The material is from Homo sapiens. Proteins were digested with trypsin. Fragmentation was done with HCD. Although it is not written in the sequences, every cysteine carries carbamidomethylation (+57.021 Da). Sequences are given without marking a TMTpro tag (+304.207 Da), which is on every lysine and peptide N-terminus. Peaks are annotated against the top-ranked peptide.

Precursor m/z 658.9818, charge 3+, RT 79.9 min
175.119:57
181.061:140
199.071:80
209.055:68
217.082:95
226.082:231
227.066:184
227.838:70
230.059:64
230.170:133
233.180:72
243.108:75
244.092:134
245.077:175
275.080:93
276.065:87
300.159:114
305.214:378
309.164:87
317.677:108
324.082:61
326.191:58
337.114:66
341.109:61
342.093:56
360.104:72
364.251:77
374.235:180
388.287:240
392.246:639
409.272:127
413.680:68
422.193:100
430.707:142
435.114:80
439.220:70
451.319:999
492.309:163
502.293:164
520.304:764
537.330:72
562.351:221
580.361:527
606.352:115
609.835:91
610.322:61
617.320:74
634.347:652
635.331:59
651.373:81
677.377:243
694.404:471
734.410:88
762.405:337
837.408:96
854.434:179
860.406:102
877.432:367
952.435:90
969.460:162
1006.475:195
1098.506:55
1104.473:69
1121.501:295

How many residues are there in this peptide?
Residues: 11.

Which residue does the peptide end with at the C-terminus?
Lysine, i.e. K.

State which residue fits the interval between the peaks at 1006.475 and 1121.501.
Gap of 115.026 observed, consistent with residue mass 115.027 for aspartate (D).

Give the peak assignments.
- y1, 451.319
- y2, 580.361
- y3, 694.404
- y4, 854.434
- y5, 969.460
- y6, 1098.506
- b1, 392.246
- b2, 520.304
- b3, 634.347
- b4, 762.405
- b5, 877.432
- b6, 1006.475
- b7, 1121.501
- y2-H2O, 562.351
- y3-NH3, 677.377
- y4-NH3, 837.408
- y5-NH3, 952.435
- b2-H2O, 502.293
- b3-NH3, 617.320
- b5-NH3, 860.406
- b7-NH3, 1104.473
- a1, 364.251
- a2, 492.309
- a3, 606.352
- a4, 734.410
- internal DE-CO, 217.082
- internal DE-H2O, 227.066
- internal QN, 243.108
- internal QD, 244.092
- internal DE, 245.077
- internal CN, 275.080
- internal DC, 276.065
- internal DED-H2O, 342.093
- internal DED, 360.104
- intact tag, 305.214

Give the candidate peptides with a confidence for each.
SQNQDEDCNEK (99%)

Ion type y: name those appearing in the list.
y1, y2, y3, y4, y5 and y6.

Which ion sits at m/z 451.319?
m/z: 451.319 | Ion: y1 | Description: the last residue (K), charge 1+

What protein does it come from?
eIF-2-alpha kinase GCN2 (EIF2AK4, Q9P2K8), residues 770 to 780.

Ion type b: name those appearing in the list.
b1, b2, b3, b4, b5, b6 and b7.